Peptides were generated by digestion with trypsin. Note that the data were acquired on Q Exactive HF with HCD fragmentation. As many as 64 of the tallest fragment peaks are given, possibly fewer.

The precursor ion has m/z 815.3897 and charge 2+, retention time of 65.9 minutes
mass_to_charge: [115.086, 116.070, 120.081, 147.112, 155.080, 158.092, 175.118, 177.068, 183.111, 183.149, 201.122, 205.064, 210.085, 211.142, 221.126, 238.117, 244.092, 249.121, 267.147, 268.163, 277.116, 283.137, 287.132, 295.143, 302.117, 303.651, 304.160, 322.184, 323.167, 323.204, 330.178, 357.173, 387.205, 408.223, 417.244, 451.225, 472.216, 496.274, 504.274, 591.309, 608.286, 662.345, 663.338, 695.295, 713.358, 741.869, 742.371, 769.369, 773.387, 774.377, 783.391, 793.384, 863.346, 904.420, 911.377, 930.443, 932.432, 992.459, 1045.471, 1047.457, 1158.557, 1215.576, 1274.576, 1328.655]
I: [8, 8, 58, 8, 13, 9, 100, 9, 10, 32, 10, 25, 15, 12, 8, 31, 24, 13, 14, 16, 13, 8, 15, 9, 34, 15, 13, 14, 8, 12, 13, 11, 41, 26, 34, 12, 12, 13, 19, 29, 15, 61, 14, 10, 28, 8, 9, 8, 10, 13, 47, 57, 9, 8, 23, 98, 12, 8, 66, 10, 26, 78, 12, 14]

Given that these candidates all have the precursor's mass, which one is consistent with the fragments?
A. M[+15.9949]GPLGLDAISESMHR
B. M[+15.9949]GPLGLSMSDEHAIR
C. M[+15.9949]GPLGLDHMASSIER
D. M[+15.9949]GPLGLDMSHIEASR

Choice C (M[+15.9949]GPLGLDHMASSIER).

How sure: very strong
Ions assigned: internal-GP 155.080, y1-NH3 158.092, y1 175.118, a2 177.068, internal-SI-H2O 183.111, internal-PL-CO 183.149, internal-SI 201.122, b2 205.064, internal-PL 211.142, b3-CH4SO 238.117, internal-GPL 268.163, y2-NH3 287.132, b3 302.117, y2 304.160, b5-CH4SO 408.223, y3 417.244, b5 472.216, internal-PLGLD 496.274, y4 504.274, y5 591.309, y11²⁺ 608.286, y6 662.345, y13²⁺ 713.358, y14²⁺ 741.869, y14²⁺ M+1 742.371, b8-CH4SO 773.387, precursor-CH4SO²⁺ 783.391, y7 793.384, y8 930.443, y9 1045.471, y10 1158.557, y11 1215.576, y12 1328.655